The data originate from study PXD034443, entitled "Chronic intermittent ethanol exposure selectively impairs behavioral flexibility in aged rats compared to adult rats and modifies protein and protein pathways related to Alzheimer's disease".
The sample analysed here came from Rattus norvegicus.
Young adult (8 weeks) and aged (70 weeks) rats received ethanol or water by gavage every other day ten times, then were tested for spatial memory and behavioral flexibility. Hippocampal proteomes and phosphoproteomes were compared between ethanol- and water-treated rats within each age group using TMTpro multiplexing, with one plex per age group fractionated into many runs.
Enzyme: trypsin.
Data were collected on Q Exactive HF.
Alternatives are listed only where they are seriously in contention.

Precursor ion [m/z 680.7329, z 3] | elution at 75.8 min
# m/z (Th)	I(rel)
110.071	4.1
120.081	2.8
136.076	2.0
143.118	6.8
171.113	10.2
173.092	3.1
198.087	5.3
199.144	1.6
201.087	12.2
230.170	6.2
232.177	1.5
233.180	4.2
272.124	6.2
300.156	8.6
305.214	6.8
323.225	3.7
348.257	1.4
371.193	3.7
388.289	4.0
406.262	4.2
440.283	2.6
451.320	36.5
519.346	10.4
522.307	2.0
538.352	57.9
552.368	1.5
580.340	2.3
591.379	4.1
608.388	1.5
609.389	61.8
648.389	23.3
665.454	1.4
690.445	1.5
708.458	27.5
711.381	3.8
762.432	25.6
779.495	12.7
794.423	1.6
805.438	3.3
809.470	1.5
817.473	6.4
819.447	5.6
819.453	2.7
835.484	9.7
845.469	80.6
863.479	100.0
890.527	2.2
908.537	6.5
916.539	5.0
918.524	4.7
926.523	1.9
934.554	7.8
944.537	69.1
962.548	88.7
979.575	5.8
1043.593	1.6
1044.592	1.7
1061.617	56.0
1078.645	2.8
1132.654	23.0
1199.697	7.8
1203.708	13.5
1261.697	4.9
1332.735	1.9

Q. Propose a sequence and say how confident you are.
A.
* [TMTpro]-TLENTVVAEAVASK[TMTpro] (confidence 99%)

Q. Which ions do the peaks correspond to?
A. 143.118 = internal-VA-CO, 171.113 = internal-VA, 173.092 = internal-AE-CO, 199.144 = internal-VV, 201.087 = internal-AE, 272.124 = internal-AEA, 300.156 = internal-VAE, 305.214 = cleaved tag, 371.193 = internal-VAEA, 406.262 = b1, 451.320 = y1, 519.346 = b2, 538.352 = y2, 591.379 = y3-H2O, 609.389 = y3, 648.389 = b3, 690.445 = y4-H2O, 708.458 = y4, 762.432 = b4, 779.495 = y5, 835.484 = a5, 845.469 = b5-H2O, 863.479 = b5, 890.527 = y6-H2O, 908.537 = y6, 934.554 = a6, 944.537 = b6-H2O, 962.548 = b6, 979.575 = y7, 1044.592 = b7-NH3, 1061.617 = b7, 1078.645 = y8, 1132.654 = b8, 1261.697 = b9, 1332.735 = b10

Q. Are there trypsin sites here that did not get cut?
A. No.

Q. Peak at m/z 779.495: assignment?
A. m/z 779.495 represents y5, namely the last 5 residues (AVASK), charge 1+.

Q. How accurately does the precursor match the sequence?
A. From the calculated m/z, 680.7326, an error of +0.4 ppm follows.